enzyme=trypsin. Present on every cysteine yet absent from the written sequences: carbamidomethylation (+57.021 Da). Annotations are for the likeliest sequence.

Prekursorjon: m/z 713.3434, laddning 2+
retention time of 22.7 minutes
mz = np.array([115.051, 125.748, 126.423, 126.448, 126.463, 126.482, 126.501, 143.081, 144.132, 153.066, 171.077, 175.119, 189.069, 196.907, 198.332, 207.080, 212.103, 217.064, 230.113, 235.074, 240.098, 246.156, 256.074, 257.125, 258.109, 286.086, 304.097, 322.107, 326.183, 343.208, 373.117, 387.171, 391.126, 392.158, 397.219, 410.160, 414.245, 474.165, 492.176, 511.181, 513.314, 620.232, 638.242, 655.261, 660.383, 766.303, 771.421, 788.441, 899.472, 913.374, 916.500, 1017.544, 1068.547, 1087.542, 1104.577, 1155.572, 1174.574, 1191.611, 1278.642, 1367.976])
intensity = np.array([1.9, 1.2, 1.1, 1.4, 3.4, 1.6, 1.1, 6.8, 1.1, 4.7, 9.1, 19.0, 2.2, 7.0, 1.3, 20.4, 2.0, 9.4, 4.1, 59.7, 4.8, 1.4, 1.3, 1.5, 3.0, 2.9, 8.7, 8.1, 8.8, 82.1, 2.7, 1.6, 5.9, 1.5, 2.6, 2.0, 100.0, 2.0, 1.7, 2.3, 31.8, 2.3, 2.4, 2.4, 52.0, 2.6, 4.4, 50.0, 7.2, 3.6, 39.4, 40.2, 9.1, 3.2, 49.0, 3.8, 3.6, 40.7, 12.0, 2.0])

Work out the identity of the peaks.
y1 at 175.119; y2 at 246.156; y3 at 343.208; y4 at 414.245; y5 at 513.314; y6 at 660.383; y7 at 788.441; y8 at 916.500; y9 at 1017.544; y10 at 1104.577; y11 at 1191.611; y12 at 1278.642; b2 at 235.074; b3 at 322.107; b6 at 638.242; b7 at 766.303; b8 at 913.374; y3-NH3 at 326.183; y4-NH3 at 397.219; y7-NH3 at 771.421; y8-NH3 at 899.472; y10-NH3 at 1087.542; y11-NH3 at 1174.574; b2-CH4SO at 171.077; b2-H2O at 217.064; b3-CH4SO at 258.109; b3-H2O at 304.097; b4-H2O at 391.126; b5-H2O at 492.176; b6-H2O at 620.232; a2 at 207.080; int TQ-H2O at 212.103; int TQ at 230.113; int QQ at 257.125

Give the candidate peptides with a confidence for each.
M(ox)SSSTQQFVAPAR
How sure: secure

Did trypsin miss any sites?
No.

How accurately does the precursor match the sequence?
The theoretical value, m/z 713.3432, yields a relative error of +0.3 ppm.